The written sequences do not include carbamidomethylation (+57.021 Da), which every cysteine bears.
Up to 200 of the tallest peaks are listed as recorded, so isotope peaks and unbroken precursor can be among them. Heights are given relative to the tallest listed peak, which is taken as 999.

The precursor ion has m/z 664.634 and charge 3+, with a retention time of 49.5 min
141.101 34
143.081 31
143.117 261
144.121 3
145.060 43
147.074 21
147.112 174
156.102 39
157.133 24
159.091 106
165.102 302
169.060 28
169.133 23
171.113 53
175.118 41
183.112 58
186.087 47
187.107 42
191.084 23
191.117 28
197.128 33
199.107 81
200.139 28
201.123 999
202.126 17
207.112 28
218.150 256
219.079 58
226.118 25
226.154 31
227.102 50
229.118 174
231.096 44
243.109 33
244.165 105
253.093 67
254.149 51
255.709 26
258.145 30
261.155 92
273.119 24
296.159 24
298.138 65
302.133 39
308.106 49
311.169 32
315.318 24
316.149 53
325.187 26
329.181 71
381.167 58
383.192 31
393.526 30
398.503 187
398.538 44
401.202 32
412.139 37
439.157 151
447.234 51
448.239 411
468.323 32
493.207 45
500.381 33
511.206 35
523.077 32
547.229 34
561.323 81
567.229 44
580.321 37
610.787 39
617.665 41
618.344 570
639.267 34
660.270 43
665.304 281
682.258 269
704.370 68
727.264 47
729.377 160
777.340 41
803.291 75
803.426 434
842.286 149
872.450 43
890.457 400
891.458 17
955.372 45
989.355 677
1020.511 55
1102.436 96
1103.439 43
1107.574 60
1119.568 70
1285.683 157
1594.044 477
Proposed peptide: FCGWHDADLSGQGITEAK
Chance of being right: 99%
Competing matches: none
Modifications: only the fixed ones
Calculated monoisotopic mass: 1990.8843 Da
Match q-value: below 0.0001
Protein match: 2,3-bisphosphoglycerate-dependent phosphoglycerate mutase (Smp_096760, G4VJD5)
Taxon: Schistosoma mansoni
Peak labels:
  147.11 y1+
  218.15 y2+
  448.24 y4+
  561.32 y5+
  618.34 y6+
  803.43 y8+
  890.46 y9+
  308.11 b2+
  803.29 b6+
  989.36 b8+
  1102.44 b9+
  200.14 y2-H2O+
  201.12 y2-NH3+
  329.18 y3-H2O+
  729.38 y7-NH3+
  872.45 y9-H2O+
  143.12 internal GI-CO
  145.06 internal SG
  171.11 internal GI
  186.09 internal GQ
  229.12 internal DL
  231.10 internal TE
  243.11 internal GQG
  253.09 internal HD
  258.15 internal LSG
  273.12 internal SGQ
  298.14 internal DLS-H2O
  302.13 internal TEA
  316.15 internal DLS
  381.17 internal GWH
  401.20 internal GITE
  439.16 internal HDAD
  159.09 immonium W
  144.12 internal GI-CO M+1
  202.13 y2-NH3+ M+1
  891.46 y9+ M+1
  1103.44 b9+ M+1

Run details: The sample under study is from Schistosoma mansoni. Recorded for this sample: material: esophageal fragment of adult worm; time: adult, 45 days after mouse infection. Protease: trypsin. The spectra were recorded on Q Exactive HF.